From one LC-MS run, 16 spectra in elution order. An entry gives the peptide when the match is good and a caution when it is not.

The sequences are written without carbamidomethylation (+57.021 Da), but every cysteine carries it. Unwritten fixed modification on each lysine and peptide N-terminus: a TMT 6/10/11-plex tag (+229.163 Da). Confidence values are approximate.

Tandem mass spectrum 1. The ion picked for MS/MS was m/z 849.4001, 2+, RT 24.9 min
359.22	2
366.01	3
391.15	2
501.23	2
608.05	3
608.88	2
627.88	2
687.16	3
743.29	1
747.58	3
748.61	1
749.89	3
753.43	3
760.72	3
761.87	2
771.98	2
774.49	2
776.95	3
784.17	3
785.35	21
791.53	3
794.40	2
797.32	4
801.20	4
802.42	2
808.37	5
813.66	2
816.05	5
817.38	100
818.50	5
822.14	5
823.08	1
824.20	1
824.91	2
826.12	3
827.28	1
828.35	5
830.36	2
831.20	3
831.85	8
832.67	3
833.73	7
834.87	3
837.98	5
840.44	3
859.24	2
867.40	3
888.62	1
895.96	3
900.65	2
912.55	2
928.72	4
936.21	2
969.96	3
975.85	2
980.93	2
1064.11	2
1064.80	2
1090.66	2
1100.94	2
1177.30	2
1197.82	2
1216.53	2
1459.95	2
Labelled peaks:
794.40 → y7+
1090.66 → b10+
840.44 → parent-H2O++
Sequences that fit:
1. EGGAAM(+15.99)AAGESM(+15.99)AQR - probable, 90%
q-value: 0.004

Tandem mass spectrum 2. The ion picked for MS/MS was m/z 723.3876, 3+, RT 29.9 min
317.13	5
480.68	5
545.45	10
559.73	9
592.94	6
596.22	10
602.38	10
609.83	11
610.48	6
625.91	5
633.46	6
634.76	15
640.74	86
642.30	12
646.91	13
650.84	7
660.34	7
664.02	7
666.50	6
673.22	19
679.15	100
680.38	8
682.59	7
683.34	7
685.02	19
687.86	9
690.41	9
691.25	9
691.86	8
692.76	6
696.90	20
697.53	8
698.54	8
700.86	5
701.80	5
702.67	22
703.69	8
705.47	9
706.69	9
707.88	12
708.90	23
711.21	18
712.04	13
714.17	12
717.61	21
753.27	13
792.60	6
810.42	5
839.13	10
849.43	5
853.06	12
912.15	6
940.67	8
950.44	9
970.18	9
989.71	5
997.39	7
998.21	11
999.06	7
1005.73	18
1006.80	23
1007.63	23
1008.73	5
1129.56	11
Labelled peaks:
849.43 → y5+
950.44 → y6+ +T
545.45 → b6++
609.83 → b7++ +E
660.34 → b8++ +T
839.13 → b9++ +K
640.74 → b11+++ +QD
679.15 → b12+++ +D
717.61 → parent-H2O+++
Sequences that fit:
1. KNTGTEETKQDDD - probable, 90%
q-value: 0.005

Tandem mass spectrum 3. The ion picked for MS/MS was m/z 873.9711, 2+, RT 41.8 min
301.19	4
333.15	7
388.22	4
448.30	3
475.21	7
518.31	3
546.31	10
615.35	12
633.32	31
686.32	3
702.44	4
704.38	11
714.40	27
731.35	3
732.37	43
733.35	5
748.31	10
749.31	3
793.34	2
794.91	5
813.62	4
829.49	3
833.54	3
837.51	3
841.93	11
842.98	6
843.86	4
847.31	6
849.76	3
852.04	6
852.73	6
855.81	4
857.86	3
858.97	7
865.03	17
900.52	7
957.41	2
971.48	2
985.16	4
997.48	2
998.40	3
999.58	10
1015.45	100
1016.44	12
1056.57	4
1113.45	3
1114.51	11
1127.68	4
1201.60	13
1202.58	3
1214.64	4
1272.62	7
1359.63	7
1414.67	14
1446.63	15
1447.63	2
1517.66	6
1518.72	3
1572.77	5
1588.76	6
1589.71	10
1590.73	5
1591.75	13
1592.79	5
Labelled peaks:
333.15 → y3+ +GTR
748.31 → y8+
847.31 → y9+ +V
1015.45 → y11+ +PA
1114.51 → y12+ +V
1201.60 → y13+ +S
1272.62 → y14+ +A
1359.63 → y15+ +S
1446.63 → y16+ +S
301.19 → b1+ +A
388.22 → b2+ +S
475.21 → b3+ +S
546.31 → b4+ +A
633.32 → b5+ +S
732.37 → b6+ +V
829.49 → b7+ +P
900.52 → b8+ +A
999.58 → b9+ +V
1056.57 → b10+ +G
1127.68 → b11+ +A
1214.64 → b12+ +S
1414.67 → b14+ +AE
1572.77 → b16+ +GT
731.35 → y8-NH3+
997.48 → y11-H2O+
998.40 → y11-NH3+
615.35 → b5-H2O+
714.40 → b6-H2O+
518.31 → a4+
704.38 → a6+
865.03 → parent-H2O++
733.35 → b6+ isotope
749.31 → y8+ isotope
1016.44 → y11+ isotope
1202.58 → y13+ isotope
1447.63 → y16+ isotope
Sequences that fit:
1. ASSASVPAVGASAEGTR - confident, 99%
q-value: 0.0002

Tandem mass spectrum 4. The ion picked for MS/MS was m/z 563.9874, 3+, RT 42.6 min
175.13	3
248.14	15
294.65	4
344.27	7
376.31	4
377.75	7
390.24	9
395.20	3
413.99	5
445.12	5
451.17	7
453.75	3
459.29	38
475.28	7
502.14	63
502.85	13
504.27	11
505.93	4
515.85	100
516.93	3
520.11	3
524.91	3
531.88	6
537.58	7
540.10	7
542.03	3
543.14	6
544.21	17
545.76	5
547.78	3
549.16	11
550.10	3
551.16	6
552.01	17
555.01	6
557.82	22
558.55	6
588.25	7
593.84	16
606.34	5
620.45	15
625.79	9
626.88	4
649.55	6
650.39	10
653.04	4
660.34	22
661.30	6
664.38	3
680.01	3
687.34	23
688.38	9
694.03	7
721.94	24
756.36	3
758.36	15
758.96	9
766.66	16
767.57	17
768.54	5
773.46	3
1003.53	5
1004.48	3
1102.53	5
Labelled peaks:
175.13 → y1+ +R
660.34 → y6+
395.20 → y7++ +E
1003.53 → y9+ +VD
502.14 → y9++
1102.53 → y10+ +V
552.01 → y10++
588.25 → b3+ +SRD
515.85 → b7++
758.36 → b12++
544.21 → y5-NH3+
687.34 → b4+ or y12++
661.30 → y6+ isotope
1004.48 → y9+ isotope
Sequences that fit:
1. SRDVVDEVSVSLR - probable, 90%
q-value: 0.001

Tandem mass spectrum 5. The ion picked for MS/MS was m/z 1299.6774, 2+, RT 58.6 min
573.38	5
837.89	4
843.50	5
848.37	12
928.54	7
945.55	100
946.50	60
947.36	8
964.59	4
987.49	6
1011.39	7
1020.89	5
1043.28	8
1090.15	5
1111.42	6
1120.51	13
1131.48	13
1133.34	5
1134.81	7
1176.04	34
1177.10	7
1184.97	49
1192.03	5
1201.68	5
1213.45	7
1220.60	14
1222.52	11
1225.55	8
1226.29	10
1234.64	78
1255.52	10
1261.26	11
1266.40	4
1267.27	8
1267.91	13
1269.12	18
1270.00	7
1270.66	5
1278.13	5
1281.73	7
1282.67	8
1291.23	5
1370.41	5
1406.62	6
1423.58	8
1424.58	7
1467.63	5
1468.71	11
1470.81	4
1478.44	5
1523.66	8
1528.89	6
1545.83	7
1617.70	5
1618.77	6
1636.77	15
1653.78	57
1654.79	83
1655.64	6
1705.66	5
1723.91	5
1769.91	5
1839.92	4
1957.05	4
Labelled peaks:
1467.63 → y13+
1653.78 → y15+ +GE
573.38 → b3+ +TIE
945.55 → b6+ +TRD
1131.48 → b8+ +GE
1545.83 → b12+
1120.51 → b18++
1184.97 → b19++ +E
1636.77 → y15-NH3+
928.54 → b6-NH3+
1213.45 → b9-NH3+
1528.89 → b12-NH3+
1957.05 → b16-NH3+
946.50 → b6+ isotope
Sequences that fit:
1. TIETRDGEVVSEATQQQHEVL - probable, 90%
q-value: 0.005

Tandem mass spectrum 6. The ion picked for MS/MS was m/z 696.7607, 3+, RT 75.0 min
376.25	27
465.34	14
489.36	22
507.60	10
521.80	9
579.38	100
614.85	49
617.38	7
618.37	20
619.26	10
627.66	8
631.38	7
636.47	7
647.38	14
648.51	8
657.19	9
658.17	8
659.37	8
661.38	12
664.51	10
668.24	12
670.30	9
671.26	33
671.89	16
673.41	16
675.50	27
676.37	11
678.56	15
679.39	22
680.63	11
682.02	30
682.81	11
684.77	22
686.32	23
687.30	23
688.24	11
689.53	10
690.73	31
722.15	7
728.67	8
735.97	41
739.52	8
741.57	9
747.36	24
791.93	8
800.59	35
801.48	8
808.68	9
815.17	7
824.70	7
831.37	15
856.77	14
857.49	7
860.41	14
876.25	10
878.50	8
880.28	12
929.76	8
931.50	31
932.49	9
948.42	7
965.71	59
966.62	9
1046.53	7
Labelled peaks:
376.25 → y1+ +K
489.36 → y2+ +L
618.37 → y3+ +E
747.36 → y4+ +E
860.41 → y5+ +L
931.50 → y6+ +A
1046.53 → y7+ +D
465.34 → b4++
521.80 → b5++ +I
579.38 → b6++ +D
614.85 → b7++ +A
671.26 → b8++ +L
735.97 → b9++ +E
800.59 → b10++ +E
690.73 → parent-H2O+++
619.26 → y3+ isotope
932.49 → y6+ isotope
Sequences that fit:
1. VKENIDALEELK - confident, 99%
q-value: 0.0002

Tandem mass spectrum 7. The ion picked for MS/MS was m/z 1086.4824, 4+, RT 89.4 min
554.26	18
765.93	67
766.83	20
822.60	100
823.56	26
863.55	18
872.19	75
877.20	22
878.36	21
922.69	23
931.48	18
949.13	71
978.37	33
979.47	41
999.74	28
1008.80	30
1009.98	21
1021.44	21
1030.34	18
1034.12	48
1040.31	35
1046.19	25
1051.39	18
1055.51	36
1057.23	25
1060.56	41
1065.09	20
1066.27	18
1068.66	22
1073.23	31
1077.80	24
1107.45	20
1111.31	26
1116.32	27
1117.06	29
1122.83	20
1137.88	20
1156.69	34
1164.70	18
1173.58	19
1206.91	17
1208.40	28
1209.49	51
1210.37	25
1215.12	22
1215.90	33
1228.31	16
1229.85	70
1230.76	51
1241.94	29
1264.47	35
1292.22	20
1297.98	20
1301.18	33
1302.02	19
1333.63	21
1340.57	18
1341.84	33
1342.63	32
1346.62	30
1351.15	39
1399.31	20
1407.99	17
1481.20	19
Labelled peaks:
554.26 → y4+
877.20 → y6+ +CY
978.37 → y7+ +T
1107.45 → y8+ +E
1208.40 → y9+ +T
863.55 → y14++
1057.23 → y17++ +NIC
1164.70 → y19++ +QS
1215.12 → y20++ +T
1301.18 → y22++ +TA
931.48 → b6+
1060.56 → b7+ +E
1173.58 → b8+ +L
1116.32 → b18++
1229.85 → b20++ +NI
Sequences that fit:
1. CDPTEVELDNQIVTATQSNICDEDSATETCYTYDR - probable, 90%
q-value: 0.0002

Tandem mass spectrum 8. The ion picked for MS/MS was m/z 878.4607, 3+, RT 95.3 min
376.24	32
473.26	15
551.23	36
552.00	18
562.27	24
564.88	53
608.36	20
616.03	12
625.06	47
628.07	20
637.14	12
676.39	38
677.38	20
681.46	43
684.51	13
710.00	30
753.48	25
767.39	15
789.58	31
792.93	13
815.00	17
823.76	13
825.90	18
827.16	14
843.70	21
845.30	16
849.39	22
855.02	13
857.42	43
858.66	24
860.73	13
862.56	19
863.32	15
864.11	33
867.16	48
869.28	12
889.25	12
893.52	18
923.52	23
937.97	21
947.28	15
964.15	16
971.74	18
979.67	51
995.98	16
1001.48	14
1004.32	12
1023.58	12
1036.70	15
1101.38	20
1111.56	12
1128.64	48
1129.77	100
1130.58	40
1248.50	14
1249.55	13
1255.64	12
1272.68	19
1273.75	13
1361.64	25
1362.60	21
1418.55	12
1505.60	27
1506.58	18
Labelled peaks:
376.24 → y1+ +K
562.27 → y2+ +W
676.39 → y3+ +N
789.58 → y4+ +I
1128.64 → y7+ +PEL
564.88 → y7++
608.36 → y8++ +S
1272.68 → y9+ +G
637.14 → y9++
767.39 → y11++ +FL
1101.38 → b7+
551.23 → b7++
1248.50 → b8+ +F
1361.64 → b9+ +L
681.46 → b9++
1418.55 → b10+ +G
710.00 → b10++
1505.60 → b11+ +S
753.48 → b11++
979.67 → b15++
1036.70 → b16++ +N
1129.77 → b17++ +W
1111.56 → y7-NH3+
1255.64 → y9-NH3+
1023.58 → y15-H2O++
792.93 → b12-H2O++
857.42 → b13-H2O++
684.51 → y10-H2O++ or b4+
677.38 → y3+ isotope
1249.55 → b8+ isotope
1273.75 → y9+ isotope
1362.60 → b9+ isotope
1506.58 → b11+ isotope
Sequences that fit:
1. DPQNCQEFLGSPELINWK - confident, 99%
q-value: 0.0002

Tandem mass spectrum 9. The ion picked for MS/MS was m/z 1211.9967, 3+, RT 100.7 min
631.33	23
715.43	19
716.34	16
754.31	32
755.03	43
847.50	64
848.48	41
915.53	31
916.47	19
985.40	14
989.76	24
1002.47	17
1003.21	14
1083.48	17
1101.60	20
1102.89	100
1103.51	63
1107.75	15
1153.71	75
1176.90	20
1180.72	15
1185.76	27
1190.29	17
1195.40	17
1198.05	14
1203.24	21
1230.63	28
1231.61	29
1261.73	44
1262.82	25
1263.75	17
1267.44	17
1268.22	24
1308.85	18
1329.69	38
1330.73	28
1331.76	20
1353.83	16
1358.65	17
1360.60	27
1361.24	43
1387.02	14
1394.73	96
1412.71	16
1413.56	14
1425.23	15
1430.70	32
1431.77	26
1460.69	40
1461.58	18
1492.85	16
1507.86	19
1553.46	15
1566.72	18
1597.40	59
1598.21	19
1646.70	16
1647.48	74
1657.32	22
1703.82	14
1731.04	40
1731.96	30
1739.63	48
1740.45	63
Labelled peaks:
847.50 → y7+
1261.73 → y9+ +GK
631.33 → y9++
1507.86 → y11+ +FV
989.76 → y15++
1102.89 → y17++ +PE
1267.44 → y20++ +EVT
1425.23 → y23++ +ESV
1460.69 → y24++ +A
1553.46 → y26++ +GE
1646.70 → y28++ +VS
715.43 → b5+
915.53 → b7+ +AE
1002.47 → b8+ +S
1101.60 → b9+ +V
1230.63 → b10+ +E
1329.69 → b11+ +V
1430.70 → b12+ +T
1394.73 → b22++
1083.48 → b9-H2O+
1412.71 → b12-H2O+
848.48 → y7+ isotope
916.47 → b7+ isotope
1262.82 → y9+ isotope
1330.73 → b11+ isotope
1413.56 → b12-H2O+ isotope
1431.77 → b12+ isotope
Sequences that fit:
1. IVSGEAESVEVTPENLQDFVGKPVFTVER - confident, 99%
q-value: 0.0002

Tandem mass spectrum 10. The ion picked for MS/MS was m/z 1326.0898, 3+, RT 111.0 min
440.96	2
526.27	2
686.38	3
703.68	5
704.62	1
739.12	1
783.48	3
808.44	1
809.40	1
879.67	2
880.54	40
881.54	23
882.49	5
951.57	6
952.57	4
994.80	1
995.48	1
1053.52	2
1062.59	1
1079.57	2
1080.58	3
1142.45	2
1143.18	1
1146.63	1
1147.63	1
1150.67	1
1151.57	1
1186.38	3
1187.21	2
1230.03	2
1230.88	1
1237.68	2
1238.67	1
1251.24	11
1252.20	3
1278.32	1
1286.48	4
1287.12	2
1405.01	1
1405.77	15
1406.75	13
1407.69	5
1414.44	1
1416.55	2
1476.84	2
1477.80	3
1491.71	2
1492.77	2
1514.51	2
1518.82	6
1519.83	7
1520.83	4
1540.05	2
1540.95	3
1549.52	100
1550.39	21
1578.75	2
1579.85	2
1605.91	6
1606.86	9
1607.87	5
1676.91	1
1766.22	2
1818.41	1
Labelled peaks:
686.38 → y5+
783.48 → y6+ +P
880.54 → y7+ +P
951.57 → y8+ +A
1079.57 → y9+ +Q
1237.68 → y11+ +SA
1476.84 → y14+ +APA
1186.38 → y23++
1518.82 → b14+
1605.91 → b15+ +S
1491.71 → y30-H2O++
1405.77 → y13+ or b13+
881.54 → y7+ isotope
952.57 → y8+ isotope
1238.67 → y11+ isotope
Sequences that fit:
1. LPPGVDPAAVTSALSPEGVLSIQAAPASAQAPPPAAAK - probable, 90%
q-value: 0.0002

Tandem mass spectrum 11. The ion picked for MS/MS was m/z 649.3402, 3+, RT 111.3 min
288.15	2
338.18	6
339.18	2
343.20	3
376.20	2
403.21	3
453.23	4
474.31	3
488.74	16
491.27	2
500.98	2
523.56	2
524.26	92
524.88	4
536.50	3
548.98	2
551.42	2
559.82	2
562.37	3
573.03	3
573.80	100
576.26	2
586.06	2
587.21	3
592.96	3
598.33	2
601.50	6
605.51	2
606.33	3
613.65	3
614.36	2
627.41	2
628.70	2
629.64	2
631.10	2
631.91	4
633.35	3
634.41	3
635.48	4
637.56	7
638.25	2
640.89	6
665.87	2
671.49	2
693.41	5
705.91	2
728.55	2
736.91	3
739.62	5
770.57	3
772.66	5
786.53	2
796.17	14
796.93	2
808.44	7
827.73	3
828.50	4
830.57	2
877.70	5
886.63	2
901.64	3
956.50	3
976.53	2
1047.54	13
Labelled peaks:
1047.54 → y8+
573.80 → y9++ +V
736.91 → y12++ +VVQ
474.31 → b2+ +DE
524.26 → y8++ or b7++
Sequences that fit:
1. DEVVQVFDTSQFFR - possible, 55%

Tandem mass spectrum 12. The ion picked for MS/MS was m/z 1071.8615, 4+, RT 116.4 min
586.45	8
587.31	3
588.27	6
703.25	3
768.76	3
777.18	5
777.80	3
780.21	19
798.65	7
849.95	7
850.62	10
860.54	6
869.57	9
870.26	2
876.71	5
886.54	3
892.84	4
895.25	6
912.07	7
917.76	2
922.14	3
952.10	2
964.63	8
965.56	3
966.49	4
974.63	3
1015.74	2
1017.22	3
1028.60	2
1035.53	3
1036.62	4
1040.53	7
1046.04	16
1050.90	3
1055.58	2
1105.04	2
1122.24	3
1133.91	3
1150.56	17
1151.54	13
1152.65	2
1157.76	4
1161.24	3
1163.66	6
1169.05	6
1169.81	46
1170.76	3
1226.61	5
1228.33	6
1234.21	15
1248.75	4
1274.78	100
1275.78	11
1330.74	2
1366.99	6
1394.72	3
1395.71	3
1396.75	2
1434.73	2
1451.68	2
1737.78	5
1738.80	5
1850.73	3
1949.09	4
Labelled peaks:
586.45 → y3+ +PLK
798.65 → y5+ +VL
895.25 → y14++
1015.74 → y16++ +QI
780.21 → y19+++ +PPL
1366.99 → y23++
1046.04 → y27+++
1035.53 → b8+
1150.56 → b9+ +D
1394.72 → b11+ +PF
1451.68 → b12+ +G
1737.78 → b15+ +TGQ
869.57 → b15++
1248.75 → b22++
1434.73 → b12-NH3+
587.31 → y3+ isotope
1151.54 → b9+ isotope
1395.71 → b11+ isotope
1738.80 → b15+ isotope
Sequences that fit:
1. LSSSFGNLDPFGTGQPLPPLQIPQQTAQHSIVLPLK - probable, 90%
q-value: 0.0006

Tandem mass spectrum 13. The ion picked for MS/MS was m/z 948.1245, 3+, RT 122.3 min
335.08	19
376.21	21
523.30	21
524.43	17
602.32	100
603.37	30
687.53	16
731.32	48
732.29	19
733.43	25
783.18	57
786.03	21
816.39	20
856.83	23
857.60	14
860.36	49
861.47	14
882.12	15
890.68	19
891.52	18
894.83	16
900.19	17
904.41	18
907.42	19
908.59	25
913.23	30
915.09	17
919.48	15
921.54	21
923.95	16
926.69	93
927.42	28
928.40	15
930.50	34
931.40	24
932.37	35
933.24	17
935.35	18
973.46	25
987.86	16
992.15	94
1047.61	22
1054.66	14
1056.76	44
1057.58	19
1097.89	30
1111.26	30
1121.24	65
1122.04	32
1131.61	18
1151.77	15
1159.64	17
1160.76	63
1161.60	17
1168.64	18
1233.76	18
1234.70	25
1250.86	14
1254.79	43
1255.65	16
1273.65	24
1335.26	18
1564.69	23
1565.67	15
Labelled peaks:
335.08 → y2+ +CR
602.32 → y5+ +PAV
731.32 → y6+ +E
860.36 → y7+ +E
973.46 → y8+ +L
1131.61 → y10+ +SA
733.43 → b10++
1564.69 → b11+ +V
783.18 → b11++
856.83 → b12++ +F
900.19 → b13++ +S
935.35 → b14++ +A
992.15 → b15++ +L
1056.76 → b16++ +E
1121.24 → b17++ +E
1254.79 → b20++ +PAV
926.69 → b14-H2O++
1047.61 → b16-H2O++
1160.76 → b18-H2O++
603.37 → y5+ isotope
732.29 → y6+ isotope
861.47 → y7+ isotope
1565.67 → b11+ isotope
Sequences that fit:
1. GWWFSEQEADVFSALEEPAVCR - probable, 90%
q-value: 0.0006

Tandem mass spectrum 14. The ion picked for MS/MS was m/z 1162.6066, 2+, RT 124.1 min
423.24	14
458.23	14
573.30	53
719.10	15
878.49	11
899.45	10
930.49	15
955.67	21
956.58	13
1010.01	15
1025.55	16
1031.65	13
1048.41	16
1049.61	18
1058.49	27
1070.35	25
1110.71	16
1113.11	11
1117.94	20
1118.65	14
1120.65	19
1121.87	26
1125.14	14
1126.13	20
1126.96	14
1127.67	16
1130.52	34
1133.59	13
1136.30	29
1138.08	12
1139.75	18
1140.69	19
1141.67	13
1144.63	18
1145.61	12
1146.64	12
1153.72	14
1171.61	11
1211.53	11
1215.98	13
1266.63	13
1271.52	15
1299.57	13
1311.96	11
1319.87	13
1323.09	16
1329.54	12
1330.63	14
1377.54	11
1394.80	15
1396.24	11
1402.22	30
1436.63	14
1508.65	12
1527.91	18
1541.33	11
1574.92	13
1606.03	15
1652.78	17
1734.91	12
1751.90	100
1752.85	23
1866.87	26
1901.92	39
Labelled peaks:
423.24 → y3+ +FTR
878.49 → y7+
1025.55 → y8+ +F
1266.63 → y10+ +IQ
1394.80 → y11+ +Q
1508.65 → y12+ +N
1751.90 → y14+ +GW
1866.87 → y15+ +D
458.23 → b2+ +LD
573.30 → b3+ +D
930.49 → b6+ +GWN
1058.49 → b7+ +Q
1171.61 → b8+ +I
1299.57 → b9+ +Q
1901.92 → b14+
1752.85 → y14+ isotope
Sequences that fit:
1. LDDGWNQIQFNLLDFTR - confident, 99%
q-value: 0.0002

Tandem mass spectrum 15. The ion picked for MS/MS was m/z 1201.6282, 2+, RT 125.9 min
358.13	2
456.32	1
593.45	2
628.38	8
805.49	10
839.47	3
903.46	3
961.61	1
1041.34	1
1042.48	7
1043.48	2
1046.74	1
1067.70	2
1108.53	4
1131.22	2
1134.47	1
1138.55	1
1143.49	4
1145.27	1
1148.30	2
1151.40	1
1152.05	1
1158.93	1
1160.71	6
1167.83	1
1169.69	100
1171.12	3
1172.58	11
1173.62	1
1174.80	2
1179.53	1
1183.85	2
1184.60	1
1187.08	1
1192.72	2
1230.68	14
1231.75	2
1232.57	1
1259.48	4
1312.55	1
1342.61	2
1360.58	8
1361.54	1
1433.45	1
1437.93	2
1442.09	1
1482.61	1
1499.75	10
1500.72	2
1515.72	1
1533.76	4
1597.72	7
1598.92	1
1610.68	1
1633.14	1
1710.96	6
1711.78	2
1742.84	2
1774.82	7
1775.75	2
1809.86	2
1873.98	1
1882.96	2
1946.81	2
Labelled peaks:
805.49 → y7+
1067.70 → y9+ +FD
1230.68 → y10+ +Y
1499.75 → y13+ +PGD
1774.82 → y15+ +M(+15.99)Q
628.38 → b4+
1172.58 → b9+
1597.72 → b12+ +YFD
1710.96 → b13+ +L
1809.86 → b14+ +V
1173.62 → b9+ isotope
1231.75 → y10+ isotope
1500.72 → y13+ isotope
1711.78 → b13+ isotope
1775.75 → y15+ isotope
Sequences that fit:
1. ILGDM(+15.99)QPGDYFDLVLFGTR - confident, 99%
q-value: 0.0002

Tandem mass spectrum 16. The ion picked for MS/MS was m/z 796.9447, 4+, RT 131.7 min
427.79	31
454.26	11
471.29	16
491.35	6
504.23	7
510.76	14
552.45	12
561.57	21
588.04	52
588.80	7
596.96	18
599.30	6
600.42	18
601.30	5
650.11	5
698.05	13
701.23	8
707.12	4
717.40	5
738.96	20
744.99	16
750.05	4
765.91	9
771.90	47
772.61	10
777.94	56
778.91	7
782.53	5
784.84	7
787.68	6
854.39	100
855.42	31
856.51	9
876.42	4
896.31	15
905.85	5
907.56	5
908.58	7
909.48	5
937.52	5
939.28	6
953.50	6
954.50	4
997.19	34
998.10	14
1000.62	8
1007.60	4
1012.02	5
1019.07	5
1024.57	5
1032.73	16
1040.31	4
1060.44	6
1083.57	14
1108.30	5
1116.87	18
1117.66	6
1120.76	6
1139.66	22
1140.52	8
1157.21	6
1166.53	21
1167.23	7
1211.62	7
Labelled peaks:
471.29 → y5+
599.30 → y6+ +Q
854.39 → y9+ +PSA
427.79 → y9++
953.50 → y10+ +V
896.31 → y17++
997.19 → y19++ +DS
1032.73 → y20++ +A
1139.66 → y22++ +LT
600.42 → b3+ +LAW
907.56 → b6+ +PPL
561.57 → b8++ +LT
596.96 → b9++ +A
698.05 → b11++ +DS
1116.87 → b18++
1166.53 → b19++ +V
454.26 → y5-NH3+ or b6++
601.30 → b3+ isotope
855.42 → y9+ isotope
954.50 → y10+ isotope
Sequences that fit:
1. LAWPPLLTADSGYYVLELVPSAQPGAAR - probable, 90%
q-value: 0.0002

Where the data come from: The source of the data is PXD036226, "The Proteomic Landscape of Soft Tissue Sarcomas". Species sampled: Homo sapiens. The sample: material: formalin-fixed paraffin-embedded tumour tissue; clinical group: soft tissue sarcoma; mixed: 10 sarcoma patient samples plus pooled reference; fraction: high-pH fraction 05. Proteins were digested with trypsin. The instrument in this experiment was Orbitrap Fusion Lumos; ions were fragmented by CID. The fragment scans are low resolution (about ±0.5 m/z).